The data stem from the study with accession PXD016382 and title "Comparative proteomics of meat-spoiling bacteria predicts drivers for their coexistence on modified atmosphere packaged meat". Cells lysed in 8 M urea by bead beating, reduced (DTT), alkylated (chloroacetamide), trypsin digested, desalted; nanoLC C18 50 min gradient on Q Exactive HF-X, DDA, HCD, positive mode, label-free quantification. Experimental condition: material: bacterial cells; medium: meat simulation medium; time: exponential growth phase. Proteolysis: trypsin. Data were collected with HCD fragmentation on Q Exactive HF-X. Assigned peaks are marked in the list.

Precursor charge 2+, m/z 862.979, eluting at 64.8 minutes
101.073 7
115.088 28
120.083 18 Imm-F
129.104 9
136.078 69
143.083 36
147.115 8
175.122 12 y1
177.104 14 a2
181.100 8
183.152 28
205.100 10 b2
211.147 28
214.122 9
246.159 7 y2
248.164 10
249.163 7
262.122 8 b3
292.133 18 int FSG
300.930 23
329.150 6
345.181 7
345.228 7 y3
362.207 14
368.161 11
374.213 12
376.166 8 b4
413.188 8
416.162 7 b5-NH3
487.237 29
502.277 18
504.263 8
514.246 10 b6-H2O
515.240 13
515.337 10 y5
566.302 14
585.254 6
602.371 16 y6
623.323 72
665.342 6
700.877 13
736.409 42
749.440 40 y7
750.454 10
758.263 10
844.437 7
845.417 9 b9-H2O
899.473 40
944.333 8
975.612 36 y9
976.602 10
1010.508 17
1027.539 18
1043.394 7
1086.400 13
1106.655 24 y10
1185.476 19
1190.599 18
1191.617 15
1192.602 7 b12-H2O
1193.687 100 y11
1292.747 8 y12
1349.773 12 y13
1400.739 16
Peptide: GFGNGVSMIIFSGIVAR
Confidence: 90%
Other possibilities: none close
Mods: none; Elemental formula: C78H125N21O21S; Calculated monoisotopic mass: 1723.9080 Da; Backbone bonds with an ion: 13 of 16; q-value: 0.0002; Measured neutral mass: 1723.943 Da; Order taken from the database: G1-F2, G13-I14